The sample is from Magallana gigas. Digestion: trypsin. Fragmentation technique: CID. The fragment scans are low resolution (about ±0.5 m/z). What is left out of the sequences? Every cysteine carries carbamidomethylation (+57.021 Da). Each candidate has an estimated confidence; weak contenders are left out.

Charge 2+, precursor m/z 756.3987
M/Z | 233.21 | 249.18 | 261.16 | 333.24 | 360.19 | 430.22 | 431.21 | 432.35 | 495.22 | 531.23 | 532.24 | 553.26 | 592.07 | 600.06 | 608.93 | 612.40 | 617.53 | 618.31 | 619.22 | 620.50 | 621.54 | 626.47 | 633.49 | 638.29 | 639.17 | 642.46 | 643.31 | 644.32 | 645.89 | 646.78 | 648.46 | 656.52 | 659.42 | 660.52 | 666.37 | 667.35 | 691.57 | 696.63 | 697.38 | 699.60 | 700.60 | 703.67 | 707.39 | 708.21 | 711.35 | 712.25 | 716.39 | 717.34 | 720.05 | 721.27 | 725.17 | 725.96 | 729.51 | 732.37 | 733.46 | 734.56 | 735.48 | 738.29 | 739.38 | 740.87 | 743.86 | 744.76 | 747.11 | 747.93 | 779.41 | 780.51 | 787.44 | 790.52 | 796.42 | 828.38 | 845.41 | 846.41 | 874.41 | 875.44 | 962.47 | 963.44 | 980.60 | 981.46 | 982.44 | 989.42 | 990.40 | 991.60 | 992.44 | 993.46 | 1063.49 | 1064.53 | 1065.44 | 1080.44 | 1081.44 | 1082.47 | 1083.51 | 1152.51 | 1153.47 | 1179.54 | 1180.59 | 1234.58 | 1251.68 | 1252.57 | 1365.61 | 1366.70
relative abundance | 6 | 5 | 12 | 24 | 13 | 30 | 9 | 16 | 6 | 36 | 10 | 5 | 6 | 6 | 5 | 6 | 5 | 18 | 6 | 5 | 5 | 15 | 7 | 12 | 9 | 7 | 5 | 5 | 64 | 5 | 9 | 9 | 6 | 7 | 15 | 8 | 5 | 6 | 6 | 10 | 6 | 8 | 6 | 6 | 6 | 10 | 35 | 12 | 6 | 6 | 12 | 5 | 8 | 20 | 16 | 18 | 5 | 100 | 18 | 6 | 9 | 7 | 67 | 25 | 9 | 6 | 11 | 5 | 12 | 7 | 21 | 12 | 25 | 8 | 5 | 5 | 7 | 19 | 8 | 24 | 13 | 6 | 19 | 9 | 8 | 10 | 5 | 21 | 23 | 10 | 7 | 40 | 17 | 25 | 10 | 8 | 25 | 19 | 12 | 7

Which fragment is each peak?
mz,ion
333.24,y2 +WK
432.35,y3 +V
531.23,y4 +V
659.42,y5 +Q
716.39,y6 +G
787.44,y7 +A
874.41,y8 +S
989.42,y9 +D
1152.51,y10 +Y
1251.68,y11 +V
626.47,y11++
261.16,b2 +IF
360.19,b3 +V
638.29,b5 +YD
725.17,b6 +S
796.42,b7 +A
981.46,b9 +GQ
1080.44,b10 +V
1179.54,b11 +V
1365.61,b12 +W
1234.58,y11-NH3
707.39,b6-H2O
1063.49,b10-NH3
233.21,a2
697.38,a6
747.11,precursor-H2O++
532.24,y4 13C
717.34,y6 13C
875.44,y8 13C
982.44,b9 13C
990.40,y9 13C
1153.47,y10 13C
1180.59,b11 13C
1252.57,y11 13C
1366.70,b12 13C

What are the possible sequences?
IFVYDSAGQVVWK
Reliability: confident

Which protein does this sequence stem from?
glutamate carboxypeptidase II (A0A8W8I1X3), residues 336 to 348; number of other genes with the same peptide: 5.

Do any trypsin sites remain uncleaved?
It has none.